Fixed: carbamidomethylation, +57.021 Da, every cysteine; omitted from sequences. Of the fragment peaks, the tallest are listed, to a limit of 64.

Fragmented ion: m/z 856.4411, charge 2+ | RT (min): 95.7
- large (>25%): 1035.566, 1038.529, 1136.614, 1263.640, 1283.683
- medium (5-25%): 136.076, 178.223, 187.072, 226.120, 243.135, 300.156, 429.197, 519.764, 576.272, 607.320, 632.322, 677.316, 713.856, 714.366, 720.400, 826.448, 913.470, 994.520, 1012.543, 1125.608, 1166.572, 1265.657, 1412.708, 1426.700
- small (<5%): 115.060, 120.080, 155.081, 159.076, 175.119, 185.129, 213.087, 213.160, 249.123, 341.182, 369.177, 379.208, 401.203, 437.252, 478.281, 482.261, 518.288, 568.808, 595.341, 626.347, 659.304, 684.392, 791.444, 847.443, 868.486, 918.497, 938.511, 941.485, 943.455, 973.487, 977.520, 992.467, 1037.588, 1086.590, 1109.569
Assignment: DALEFTPFAIEVGFR
Conf.: confident, 99%
Also possible: n/a
Modified residues: none | Theoretical neutral mass: 1710.8617 Da | Mass error: +3.5 ppm | Explained intensity: 53% | Bonds covered: 12 of 14 | Observed mass: 1710.868 Da | Residues the ladder does not order: D1-A2, G13-F14
Peak labels: [(175.119, "y_1"), (379.208, "y_3"), (478.281, "y_4"), (607.320, "y_5"), (720.400, "y_6"), (791.444, "y_7"), (938.511, "y_8"), (1035.566, "y_9"), (518.288, "y_9(2+)"), (1136.614, "y_10"), (568.808, "y_10(2+)"), (1283.683, "y_11"), (1412.708, "y_12"), (187.072, "b_2"), (300.156, "b_3"), (429.197, "b_4"), (576.272, "b_5"), (677.316, "b_6"), (992.467, "b_9"), (1265.657, "y_11-H2O"), (659.304, "b_6-H2O"), (159.076, "a_2"), (401.203, "a_4"), (847.443, "precursor-H2O(2+)"), (185.129, "int. AL"), (243.135, "int. LE"), (249.123, "int. FT"), (120.080, "F immonium")]

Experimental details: Proteolysis was carried out with trypsin. Instrument and fragmentation method: Orbitrap Fusion Lumos, HCD.